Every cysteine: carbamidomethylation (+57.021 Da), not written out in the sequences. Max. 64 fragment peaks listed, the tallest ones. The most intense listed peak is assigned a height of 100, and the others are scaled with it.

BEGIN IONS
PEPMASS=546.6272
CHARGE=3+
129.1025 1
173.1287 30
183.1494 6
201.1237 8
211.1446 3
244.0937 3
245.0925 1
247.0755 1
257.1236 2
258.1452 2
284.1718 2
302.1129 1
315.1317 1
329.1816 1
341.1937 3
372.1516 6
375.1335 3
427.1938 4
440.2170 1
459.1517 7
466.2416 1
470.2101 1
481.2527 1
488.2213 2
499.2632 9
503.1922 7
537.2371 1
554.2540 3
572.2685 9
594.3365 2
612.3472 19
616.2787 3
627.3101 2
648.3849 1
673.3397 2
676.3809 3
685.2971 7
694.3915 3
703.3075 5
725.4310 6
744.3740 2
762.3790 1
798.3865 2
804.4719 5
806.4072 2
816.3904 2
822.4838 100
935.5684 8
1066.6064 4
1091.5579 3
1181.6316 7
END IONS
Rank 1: TVGAQDMIPILSAGHK (high)
Chemical formula: C71H120N20O22S
Theoretical neutral mass: 1636.8607 Da
Matched intensity: 85%
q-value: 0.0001
From protein: Beta-hexosaminidase (LOC113498601, A0A7E5W1I2)
Organism: Trichoplusia ni
Order not fixed by the main ion series: T1-V2, S12-A13, H15-K16
Fragment matches: y2 (284.1718); y3 (341.1937); y5 (499.2632); y6 (612.3472); y7 (725.4310); y8 (822.4838); y9 (935.5684); y10 (1066.6064); y11 (1181.6316); b2 (201.1237); b3 (258.1452); b4 (329.1816); b6 (572.2685); b7 (703.3075); b8 (816.3904); y1-H2O (129.1025); y5-H2O (481.2527); y6-H2O (594.3365); y8-H2O (804.4719); b5-NH3 (440.2170); b6-H2O (554.2540); b7-H2O (685.2971); b8-H2O (798.3865); a2 (173.1287); internal-IP-CO (183.1494); internal-IP (211.1446); internal-QD (244.0937); internal-DM (247.0755); internal-GAQ (257.1236); internal-AQD (315.1317); internal-GAQD (372.1516); internal-QDM (375.1335); internal-QDMI (488.2213)

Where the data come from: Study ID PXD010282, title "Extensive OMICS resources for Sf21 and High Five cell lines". The study covers Spodoptera frugiperda and Trichoplusia ni. The sample was digested using trypsin. The peak lists were processed by MaxQuant, which moves fragments of known charge to their 1+ m/z.